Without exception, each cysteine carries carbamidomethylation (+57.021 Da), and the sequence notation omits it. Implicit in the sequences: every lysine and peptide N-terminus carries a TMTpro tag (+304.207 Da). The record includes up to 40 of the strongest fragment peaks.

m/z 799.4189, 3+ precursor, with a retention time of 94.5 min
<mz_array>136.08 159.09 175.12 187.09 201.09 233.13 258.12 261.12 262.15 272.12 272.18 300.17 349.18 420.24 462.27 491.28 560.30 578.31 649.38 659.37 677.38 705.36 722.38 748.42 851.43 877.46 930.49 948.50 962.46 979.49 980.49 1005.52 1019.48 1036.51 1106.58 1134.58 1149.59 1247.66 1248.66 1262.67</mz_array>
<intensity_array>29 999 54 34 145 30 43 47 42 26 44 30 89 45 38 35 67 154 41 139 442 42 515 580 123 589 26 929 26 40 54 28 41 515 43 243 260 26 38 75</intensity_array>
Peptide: DASVAEAWLLGQEPYLSSR
Confidence in the match: almost certain
Competing matches: none
PTMs: only the fixed ones; Molecular formula: C101[13C]7H167N25[15N]2O34; Calculated mass: 2395.2344 Da; Share of listed intensity explained: 99%; Source protein: Spectrin beta chain (Sptbn1, A6JQC5); Position in protein: 2025-2043; Stretches of unproven order: P14-Y15
Assigned peaks:
* 136.08 = immonium Y
* 159.09 = immonium W
* 175.12 = y1+
* 201.09 = int. AE
* 233.13 = int. PY-CO
* 258.12 = int. AW
* 261.12 = int. PY
* 262.15 = y2+
* 272.12 = int. AEA
* 272.18 = int. WL-CO
* 300.17 = int. WL
* 349.18 = y3+
* 420.24 = b1+
* 462.27 = y4+
* 491.28 = b2+
* 560.30 = b3-H2O+
* 578.31 = b3+
* 649.38 = a4+
* 659.37 = b4-H2O+
* 677.38 = b4+
* 705.36 = y6-NH3+
* 722.38 = y6+
* 748.42 = b5+
* 851.43 = y7+
* 877.46 = b6+
* 930.49 = b7-H2O+
* 948.50 = b7+
* 962.46 = y8-NH3+
* 979.49 = y8+
* 980.49 = y18-NH3++
* 1019.48 = y9-NH3+
* 1036.51 = y9+
* 1106.58 = a8+
* 1134.58 = b8+
* 1149.59 = y10+
* 1247.66 = b9+
* 1248.66 = b9+ isotope
* 1262.67 = y11+

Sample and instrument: The sample is from Rattus norvegicus. Recorded for this sample: material: hippocampus; time: young adult (8 weeks old at start); tmt mix: ethanol gavage and water gavage rats; fraction: 24. Digestion enzyme: trypsin. The mass spectrometer used for acquisition was Q Exactive HF.